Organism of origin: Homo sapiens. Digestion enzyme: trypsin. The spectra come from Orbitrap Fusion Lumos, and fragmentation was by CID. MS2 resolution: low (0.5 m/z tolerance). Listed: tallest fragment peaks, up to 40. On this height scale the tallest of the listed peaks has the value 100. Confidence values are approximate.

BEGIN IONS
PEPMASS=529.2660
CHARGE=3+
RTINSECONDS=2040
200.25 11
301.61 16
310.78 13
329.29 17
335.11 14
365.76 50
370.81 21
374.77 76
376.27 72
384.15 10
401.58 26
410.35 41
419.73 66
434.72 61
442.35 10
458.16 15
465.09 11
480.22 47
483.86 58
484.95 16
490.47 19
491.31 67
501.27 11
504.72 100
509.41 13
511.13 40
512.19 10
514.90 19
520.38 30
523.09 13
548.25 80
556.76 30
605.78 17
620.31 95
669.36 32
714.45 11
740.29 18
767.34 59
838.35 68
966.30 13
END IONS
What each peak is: y1 +K(tmt) = 376.27, y2 +D = 491.31, y3 +E = 620.31, y3^2+ = 310.78, y4^2+ +Q = 374.77, y5^2+ +A = 410.35, b4 = 767.34, b4^2+ = 384.15, b5 +A = 838.35, b5^2+ = 419.73, b6 +Q = 966.30, b6^2+ = 483.86, b7^2+ +E = 548.25, b8^2+ +D = 605.78, b4-H3PO4 = 669.36, b4-H3PO4^2+ = 335.11, b5-H3PO4^2+ = 370.81, b6-H3PO4^2+ = 434.72
Candidates: {"(tmt)-NET(ph)IAQEDK(tmt)": "99%"}
Mods: a TMT 6/10/11-plex tag on the N-terminus, phosphorylation on T3 and a TMT 6/10/11-plex tag on K9 | Monoisotopic mass: 1584.7802 Da | From protein: Nuclear pore complex protein Nup133 (NUP133, Q8WUM0) | Species: Homo sapiens | Residues whose order the peaks leave open: N1-I4